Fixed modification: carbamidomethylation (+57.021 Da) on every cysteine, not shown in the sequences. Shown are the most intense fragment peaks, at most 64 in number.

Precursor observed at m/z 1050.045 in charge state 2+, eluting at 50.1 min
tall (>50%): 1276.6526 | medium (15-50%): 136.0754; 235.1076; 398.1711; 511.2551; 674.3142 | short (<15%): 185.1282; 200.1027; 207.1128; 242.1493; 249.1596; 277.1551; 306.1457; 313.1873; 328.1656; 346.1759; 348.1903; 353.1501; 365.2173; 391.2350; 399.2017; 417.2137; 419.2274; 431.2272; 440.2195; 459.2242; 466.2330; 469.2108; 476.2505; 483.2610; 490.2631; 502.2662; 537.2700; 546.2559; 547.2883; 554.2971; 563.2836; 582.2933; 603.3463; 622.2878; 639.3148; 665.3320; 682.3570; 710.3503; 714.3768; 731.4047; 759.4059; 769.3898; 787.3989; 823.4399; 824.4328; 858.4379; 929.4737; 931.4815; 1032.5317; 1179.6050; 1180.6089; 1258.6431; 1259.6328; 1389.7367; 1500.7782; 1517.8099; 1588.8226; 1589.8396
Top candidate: AYYLAQIPFTAEQLAASNK - 0.99
Molecular formula: C97H147N23O29
Theoretical neutral mass: 2098.0735 Da
Observed mass: 2098.075 Da
Order taken from the database: A1-Y2, A11-E12, S17-K19
Peaks accounted for: y3+ 348.1903, y4+ 419.2274, y5+ 490.2631, y6+ 603.3463, y7+ 731.4047, y9+ 931.4815, y10+ 1032.5317, y11+ 1179.6050, y12+ 1276.6526, y13+ 1389.7367, y14+ 1517.8099, y14++ 759.4059, y15+ 1588.8226, b2+ 235.1076, b3+ 398.1711, b4+ 511.2551, b5+ 582.2933, b6+ 710.3503, b7+ 823.4399, y7-NH3+ 714.3768, y12-H2O+ 1258.6431, y12-NH3+ 1259.6328, y14-NH3+ 1500.7782, a2+ 207.1128, a4+ 483.2610, a5+ 554.2971, a6+ 682.3570, internal LA 185.1282, internal AQ 200.1027, internal QI 242.1493, internal YL-CO 249.1596, internal YL 277.1551, internal LAQ 313.1873, internal PFT-H2O 328.1656, internal PFT 346.1759, internal PFTA 417.2137, internal YYL 440.2195, internal YLAQ 476.2505, internal PFTAE 546.2559, internal PFTAEQ 674.3142, immonium Y 136.0754, y11+ iso1 1180.6089, y15+ iso1 1589.8396

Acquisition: Origin (species): Prevotella intermedia ATCC 25611 = DSM 20706. The sample: strain: ATCC 25611. Cleavage enzyme: trypsin. MS/MS acquired on Orbitrap Fusion Lumos.